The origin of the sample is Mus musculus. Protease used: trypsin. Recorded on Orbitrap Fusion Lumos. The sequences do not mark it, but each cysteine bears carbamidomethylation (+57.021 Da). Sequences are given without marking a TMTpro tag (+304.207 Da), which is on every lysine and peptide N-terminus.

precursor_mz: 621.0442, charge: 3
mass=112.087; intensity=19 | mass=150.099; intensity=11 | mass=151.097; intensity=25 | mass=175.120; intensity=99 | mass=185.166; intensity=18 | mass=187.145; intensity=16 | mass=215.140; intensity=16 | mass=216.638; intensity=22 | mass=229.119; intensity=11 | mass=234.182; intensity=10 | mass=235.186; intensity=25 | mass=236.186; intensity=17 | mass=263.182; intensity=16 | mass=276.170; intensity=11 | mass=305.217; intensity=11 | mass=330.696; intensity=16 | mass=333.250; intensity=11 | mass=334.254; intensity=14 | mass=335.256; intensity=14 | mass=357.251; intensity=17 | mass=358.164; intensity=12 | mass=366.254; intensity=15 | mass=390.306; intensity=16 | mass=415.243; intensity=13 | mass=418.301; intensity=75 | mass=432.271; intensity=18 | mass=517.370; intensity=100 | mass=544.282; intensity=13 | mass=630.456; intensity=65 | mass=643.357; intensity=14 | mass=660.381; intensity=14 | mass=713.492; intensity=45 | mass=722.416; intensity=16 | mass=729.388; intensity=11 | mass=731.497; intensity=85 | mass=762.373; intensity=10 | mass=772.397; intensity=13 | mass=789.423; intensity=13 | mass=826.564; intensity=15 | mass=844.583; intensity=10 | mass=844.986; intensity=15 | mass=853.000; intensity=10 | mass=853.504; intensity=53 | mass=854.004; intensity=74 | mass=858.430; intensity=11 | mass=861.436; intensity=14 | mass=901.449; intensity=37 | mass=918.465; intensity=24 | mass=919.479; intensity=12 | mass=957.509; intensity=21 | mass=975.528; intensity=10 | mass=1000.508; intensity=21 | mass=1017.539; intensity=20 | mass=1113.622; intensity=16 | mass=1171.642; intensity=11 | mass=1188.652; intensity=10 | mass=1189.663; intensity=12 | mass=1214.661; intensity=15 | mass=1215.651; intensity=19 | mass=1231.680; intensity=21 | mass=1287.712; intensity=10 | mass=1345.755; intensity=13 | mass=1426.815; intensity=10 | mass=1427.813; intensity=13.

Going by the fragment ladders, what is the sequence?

In neutral form, the 3+ precursor at m/z 621.0442 has a mass of 1860.111 Da.

y series, C-terminal residue first, counted from water plus a proton (19.018):
y1 175.120: +156.102 = R
y3 432.271: +257.151 = perhaps R + T (order unknown)
y5 660.381: +228.110 = perhaps D + L/I, or E + V, or M + P (order unknown)
y6 789.423: +129.042 = E
y7 918.465: +129.042 = E
y8 1017.539: +99.074 = V
y10 1231.680: +214.141 = perhaps L/I + T (order unknown)
MH+ minus the last y ion: 629.44 = unidentified residues

b ions read from the N-terminal end; the starting point is a proton (1.007):
b1 418.301: +417.294 = L/I with the terminal +304.21
b2 517.370: +99.069 = V
b3 630.456: +113.086 = L/I
b4 731.497: +101.041 = T
b5 844.583: +113.086 = L/I

From these steps alone: LVLTLVEE(228.110 Da)(257.151 Da)R. Leu and Ile weigh the same, so both are written L.

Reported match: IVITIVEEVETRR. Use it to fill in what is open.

VE accounts for the 228.110 gap (calc. 228.111).
TR accounts for the 257.151 gap (calc. 257.149).
Total: 1860.101 Da calculated, 1860.111 Da from the precursor.

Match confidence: confident, 99%
Peak labels:
mz,ion
112.09,imm(R-17)
175.12,y(1)
187.15,internal IT-28
215.14,internal IT
216.64,y(3)^2
229.12,internal VE
305.22,intact tag
330.70,y(5)^2
358.16,internal VEE
390.31,a(1)
415.24,y(3)-17
418.30,b(1)
432.27,y(3)
517.37,b(2)
544.28,y(4)-17
630.46,b(3)
643.36,y(5)-17
660.38,y(5)
713.49,b(4)-18
722.42,y(12)^2
731.50,b(4)
772.40,y(6)-17
789.42,y(6)
826.56,b(5)-18
844.58,b(5)
901.45,y(7)-17
918.47,y(7)
1000.51,y(8)-17
1017.54,y(8)
1214.66,y(10)-17
1231.68,y(10)
1426.82,y(12)-17
1427.81,y(12)-17 13C